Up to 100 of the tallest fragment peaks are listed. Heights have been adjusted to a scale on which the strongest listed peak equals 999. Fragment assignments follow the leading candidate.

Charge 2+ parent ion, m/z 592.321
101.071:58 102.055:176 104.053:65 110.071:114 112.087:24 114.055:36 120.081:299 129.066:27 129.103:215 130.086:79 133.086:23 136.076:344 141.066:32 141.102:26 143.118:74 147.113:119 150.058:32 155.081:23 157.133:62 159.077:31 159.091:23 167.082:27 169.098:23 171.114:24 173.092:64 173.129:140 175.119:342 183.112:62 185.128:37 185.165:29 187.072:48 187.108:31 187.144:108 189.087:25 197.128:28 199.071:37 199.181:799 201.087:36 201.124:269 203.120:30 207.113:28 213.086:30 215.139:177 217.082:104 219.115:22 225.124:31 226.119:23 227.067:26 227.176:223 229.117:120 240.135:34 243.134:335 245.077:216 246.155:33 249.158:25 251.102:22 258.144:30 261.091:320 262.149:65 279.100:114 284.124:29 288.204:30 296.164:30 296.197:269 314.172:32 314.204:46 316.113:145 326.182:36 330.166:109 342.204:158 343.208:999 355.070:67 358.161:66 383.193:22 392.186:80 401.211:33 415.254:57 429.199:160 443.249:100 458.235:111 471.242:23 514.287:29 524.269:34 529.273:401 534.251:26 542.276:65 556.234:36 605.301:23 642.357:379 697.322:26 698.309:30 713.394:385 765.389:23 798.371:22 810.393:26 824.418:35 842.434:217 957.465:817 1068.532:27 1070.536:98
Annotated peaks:
y1 175.119
y2 246.155
y3 343.208
y4 458.235
y5 529.273
y6 642.357
y7 713.394
y8 842.434
y9 957.465
y10 1070.536
b2 227.176
b3 342.204
b4 471.242
b5 542.276
y3-NH3 326.182
y8-H2O 824.418
b5-H2O 524.269
a2 199.181
a3 314.204
a4 443.249
a5 514.287
int. PA-CO 141.102
int. AL-CO 157.133
int. AD-CO 159.077
int. PA 169.098
int. EA-CO 173.092
int. AL 185.128
int. AD 187.072
int. EA 201.087
int. LD-CO 201.124
int. DP 213.086
int. DE-CO 217.082
int. DE-H2O 227.067
int. LD 229.117
int. DE 245.077
int. ADP 284.124
int. EAL 314.172
int. DEA 316.113
int. LDE 358.161
int. LDEA 429.199
immonium E 102.055
immonium R-NH3 112.087
Peptide call: LLDEALADPAR
Est. probability: 99%
PTMs: none
Monoisotopic mass: 1182.6245 Da
Backbone bonds with an ion: 10 of 10
Protein match: Xaa-Pro dipeptidase (PEPD, P12955)
Position in protein: 421-431
Taxon: Homo sapiens
Observed mass: 1182.627 Da
Order taken from the database: none

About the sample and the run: Species: Homo sapiens. Sample details: material: colorectal tissue, microdissected cells (FFPE); clinical group: cancer. Fragmentation = HCD.